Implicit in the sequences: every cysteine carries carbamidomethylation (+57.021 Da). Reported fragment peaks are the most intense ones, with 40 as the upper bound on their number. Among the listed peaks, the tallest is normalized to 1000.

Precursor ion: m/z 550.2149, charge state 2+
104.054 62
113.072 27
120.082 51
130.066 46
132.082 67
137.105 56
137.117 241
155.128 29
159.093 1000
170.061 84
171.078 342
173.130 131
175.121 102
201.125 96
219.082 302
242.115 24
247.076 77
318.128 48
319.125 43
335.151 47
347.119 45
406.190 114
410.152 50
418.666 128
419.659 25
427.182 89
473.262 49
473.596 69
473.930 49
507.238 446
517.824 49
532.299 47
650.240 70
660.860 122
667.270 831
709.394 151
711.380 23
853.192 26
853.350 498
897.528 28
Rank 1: DMWCTACR
Match confidence: secure
PTMs: only the fixed ones; Calculated monoisotopic mass: 1098.4045 Da; Backbone bonds with an ion: 6 of 7; Source protein: Zinc finger protein 704 (ZNF704, Q6ZNC4); Protein positions: 395-402; Organism: Homo sapiens; Stretches of unproven order: D1-M2
Annotation:
Imm-W	159.09
y5	667.27
y6	853.35
y4	507.24
a2	219.08
y6-NH3++	418.67
y3	406.19
y1	175.12
y6++	427.18
b2	247.08
y5-NH3	650.24
Imm-M	104.05
y2-NH3	318.13
y2	335.15
internal WC	347.12
internal WC-CO	319.13

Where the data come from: The analysed material came from Homo sapiens. Protease: trypsin. Fragmentation used: HCD.